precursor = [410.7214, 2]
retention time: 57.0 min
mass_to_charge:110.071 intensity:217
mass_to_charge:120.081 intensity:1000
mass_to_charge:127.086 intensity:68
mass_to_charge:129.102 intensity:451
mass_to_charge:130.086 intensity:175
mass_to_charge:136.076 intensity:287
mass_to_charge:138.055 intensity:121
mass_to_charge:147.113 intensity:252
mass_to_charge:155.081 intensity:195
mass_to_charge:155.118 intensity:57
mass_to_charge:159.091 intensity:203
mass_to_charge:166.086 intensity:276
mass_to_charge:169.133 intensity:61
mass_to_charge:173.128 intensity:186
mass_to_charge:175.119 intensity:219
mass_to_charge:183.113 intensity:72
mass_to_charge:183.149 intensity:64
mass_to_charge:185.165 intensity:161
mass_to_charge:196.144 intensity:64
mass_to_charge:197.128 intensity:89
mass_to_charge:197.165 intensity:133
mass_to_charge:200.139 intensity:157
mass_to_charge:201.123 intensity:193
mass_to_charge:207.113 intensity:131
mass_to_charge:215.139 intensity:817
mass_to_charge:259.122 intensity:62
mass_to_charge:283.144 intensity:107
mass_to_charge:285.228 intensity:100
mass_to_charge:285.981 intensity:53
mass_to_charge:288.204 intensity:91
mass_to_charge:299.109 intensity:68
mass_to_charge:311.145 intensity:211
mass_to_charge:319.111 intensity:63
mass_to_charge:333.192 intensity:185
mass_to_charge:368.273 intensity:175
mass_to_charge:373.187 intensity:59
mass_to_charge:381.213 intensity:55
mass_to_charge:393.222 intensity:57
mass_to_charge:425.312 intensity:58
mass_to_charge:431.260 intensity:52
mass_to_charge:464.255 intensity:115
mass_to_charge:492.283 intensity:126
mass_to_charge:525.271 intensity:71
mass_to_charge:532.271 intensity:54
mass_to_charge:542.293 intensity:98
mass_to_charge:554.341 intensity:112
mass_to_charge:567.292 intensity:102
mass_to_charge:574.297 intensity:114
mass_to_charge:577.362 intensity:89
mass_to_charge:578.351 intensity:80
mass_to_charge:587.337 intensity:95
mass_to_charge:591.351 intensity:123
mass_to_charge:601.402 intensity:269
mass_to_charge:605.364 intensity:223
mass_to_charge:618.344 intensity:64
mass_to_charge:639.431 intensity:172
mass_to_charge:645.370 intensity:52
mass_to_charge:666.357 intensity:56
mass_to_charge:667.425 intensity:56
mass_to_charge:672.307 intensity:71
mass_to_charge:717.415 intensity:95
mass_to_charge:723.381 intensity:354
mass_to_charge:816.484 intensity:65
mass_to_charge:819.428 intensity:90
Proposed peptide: PGVSFWK
Est. probability: 98%
Molecular formula: C41H57N9O9; Mass error: +0.4 ppm; Bonds covered: 5 of 6; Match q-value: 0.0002
Identified fragments:
- 120.081: imm(F)
- 129.102: y(1)-H2O
- 723.381: y(6)
- 147.113: y(1)
- 159.091: imm(W)
- 155.081: b(2)
- 333.192: y(2)
- 130.086: y(1)-NH3
- 567.292: y(4)
- 127.086: a(2)
- 666.357: y(5)

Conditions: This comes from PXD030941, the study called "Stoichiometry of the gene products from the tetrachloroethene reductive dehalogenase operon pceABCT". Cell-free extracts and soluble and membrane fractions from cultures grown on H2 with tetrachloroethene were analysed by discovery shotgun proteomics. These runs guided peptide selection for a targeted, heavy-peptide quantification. The sample was digested using trypsin. The instrument in this experiment was Orbitrap Exploris 480.